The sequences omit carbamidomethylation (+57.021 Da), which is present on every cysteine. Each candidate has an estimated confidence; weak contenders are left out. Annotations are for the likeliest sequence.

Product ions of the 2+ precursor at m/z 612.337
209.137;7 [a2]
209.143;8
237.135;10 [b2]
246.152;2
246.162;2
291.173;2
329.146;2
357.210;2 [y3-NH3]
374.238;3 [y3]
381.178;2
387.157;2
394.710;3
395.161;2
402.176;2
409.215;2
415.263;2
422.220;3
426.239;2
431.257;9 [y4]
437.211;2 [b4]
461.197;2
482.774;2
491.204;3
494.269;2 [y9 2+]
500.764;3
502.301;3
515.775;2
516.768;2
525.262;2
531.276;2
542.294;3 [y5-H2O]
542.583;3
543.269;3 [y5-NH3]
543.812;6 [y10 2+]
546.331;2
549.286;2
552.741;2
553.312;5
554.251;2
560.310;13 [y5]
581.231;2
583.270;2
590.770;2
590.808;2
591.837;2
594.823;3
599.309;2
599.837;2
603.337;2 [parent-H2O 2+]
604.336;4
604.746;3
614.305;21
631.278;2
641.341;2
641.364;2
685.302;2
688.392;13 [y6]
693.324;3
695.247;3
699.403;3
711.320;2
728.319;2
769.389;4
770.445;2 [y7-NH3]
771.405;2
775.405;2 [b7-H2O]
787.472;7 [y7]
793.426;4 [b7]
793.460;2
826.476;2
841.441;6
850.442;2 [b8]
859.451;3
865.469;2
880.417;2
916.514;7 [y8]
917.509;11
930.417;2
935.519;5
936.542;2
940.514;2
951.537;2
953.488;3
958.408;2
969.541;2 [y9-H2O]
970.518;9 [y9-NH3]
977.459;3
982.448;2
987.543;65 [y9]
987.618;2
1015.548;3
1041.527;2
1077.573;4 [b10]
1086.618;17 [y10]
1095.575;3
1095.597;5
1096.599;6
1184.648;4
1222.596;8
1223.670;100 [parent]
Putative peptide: HVAEVKEGLNK (prob. 0.99)
Modifications: none | Formula: C53H90N16O17 | Share of listed intensity explained: 56% | Bond coverage: 9 of 10 | Measured neutral mass: 1222.659 Da

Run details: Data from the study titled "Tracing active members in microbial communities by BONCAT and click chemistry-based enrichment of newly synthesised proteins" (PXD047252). The study covers Saccharomyces cerevisiae and Escherichia coli str. K-12 substr. W3110. Recorded for this sample: extract: newly synthesised protein eluate (amino acid-blocked streptavidin beads). The proteins were cleaved with trypsin. The mass spectrometer was Bruker Daltonics timsTOF series.